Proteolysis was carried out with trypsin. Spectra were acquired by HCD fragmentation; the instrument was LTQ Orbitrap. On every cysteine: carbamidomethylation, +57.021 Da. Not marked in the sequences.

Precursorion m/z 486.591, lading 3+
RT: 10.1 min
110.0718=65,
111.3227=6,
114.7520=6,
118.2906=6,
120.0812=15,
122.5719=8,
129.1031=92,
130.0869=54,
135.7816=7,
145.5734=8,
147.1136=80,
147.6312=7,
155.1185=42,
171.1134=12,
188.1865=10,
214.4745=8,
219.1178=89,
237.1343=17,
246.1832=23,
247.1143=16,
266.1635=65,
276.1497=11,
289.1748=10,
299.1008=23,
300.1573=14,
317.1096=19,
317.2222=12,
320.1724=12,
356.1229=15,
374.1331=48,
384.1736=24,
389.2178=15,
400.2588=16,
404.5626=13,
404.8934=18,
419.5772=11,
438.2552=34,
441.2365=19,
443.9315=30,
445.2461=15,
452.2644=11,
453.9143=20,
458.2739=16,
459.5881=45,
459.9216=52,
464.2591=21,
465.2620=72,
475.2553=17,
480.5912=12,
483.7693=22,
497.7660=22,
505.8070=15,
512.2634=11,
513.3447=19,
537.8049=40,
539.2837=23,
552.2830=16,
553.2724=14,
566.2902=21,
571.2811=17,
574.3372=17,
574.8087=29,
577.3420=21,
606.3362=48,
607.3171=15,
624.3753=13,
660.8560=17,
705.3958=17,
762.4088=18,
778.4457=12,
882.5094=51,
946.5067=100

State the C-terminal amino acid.
Lysine, written K.

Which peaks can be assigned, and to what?
147.1136 = y1, 246.1832 = y2, 317.2222 = y3, 464.2591 = y4, 577.3420 = y5, 289.1748 = y5²⁺, 705.3958 = y6, 946.5067 = y9, 537.8049 = y10²⁺, 606.3362 = y11²⁺, 404.5626 = y11³⁺, 247.1143 = b2, 384.1736 = b3, 512.2634 = b4, 497.7660 = b9²⁺, 571.2811 = b10²⁺, 129.1031 = y1-H2O, 130.0869 = y1-NH3, 400.2588 = y4-CH4SO, 513.3447 = y5-CH4SO, 882.5094 = y9-CH4SO, 505.8070 = y10-CH4SO²⁺, 574.3372 = y11-CH4SO²⁺, 320.1724 = b3-CH4SO, 219.1178 = a2, 465.2620 = precursor-CH4SO³⁺, 480.5912 = precursor-H2O³⁺, 110.0718 = imm H, 404.8934 = y11³⁺+i

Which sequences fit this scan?
- M[Oxidation]VHKPSGQIM[Oxidation]AVK (confidence 99%)